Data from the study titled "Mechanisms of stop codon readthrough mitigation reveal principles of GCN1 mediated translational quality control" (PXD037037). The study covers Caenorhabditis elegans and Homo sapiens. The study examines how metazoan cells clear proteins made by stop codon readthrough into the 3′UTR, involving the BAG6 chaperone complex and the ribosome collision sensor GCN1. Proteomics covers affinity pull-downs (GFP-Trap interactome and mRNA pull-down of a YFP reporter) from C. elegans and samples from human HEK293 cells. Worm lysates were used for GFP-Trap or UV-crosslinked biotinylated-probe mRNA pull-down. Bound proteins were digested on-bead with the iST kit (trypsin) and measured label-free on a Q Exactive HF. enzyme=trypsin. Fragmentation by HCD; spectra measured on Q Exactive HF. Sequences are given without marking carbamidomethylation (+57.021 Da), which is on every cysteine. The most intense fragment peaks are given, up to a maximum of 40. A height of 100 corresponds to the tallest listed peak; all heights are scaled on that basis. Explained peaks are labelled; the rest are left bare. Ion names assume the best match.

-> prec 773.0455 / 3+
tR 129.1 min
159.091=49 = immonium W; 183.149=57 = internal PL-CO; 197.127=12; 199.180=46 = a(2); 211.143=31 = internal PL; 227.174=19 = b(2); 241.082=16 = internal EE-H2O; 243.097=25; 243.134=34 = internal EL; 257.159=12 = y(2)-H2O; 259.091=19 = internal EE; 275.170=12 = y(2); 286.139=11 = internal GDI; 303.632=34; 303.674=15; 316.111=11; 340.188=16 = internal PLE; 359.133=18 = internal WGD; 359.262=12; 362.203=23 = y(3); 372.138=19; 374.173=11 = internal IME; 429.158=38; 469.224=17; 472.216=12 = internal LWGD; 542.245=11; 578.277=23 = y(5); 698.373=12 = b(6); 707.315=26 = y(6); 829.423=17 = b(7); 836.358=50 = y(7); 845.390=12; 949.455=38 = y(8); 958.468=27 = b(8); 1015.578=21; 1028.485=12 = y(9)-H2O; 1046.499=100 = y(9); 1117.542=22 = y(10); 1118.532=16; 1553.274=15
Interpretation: LLWGDIMELEAPLEESESQK
Confidence in the match: 0.99
PTMs: none
Elemental formula: C102H161N23O36S
Calculated mass: 2316.1195 Da
Share of listed intensity explained: 73%
Cleavages seen: 12 of 19
Protein match: ATP-dependent RNA helicase DDX50 (DDX50, Q9BQ39)
Residues: 5-24
Precursor neutral mass: 2316.115 Da
Residues whose order the peaks leave open: W3-I6, L9-E10, S16-E17, Q19-K20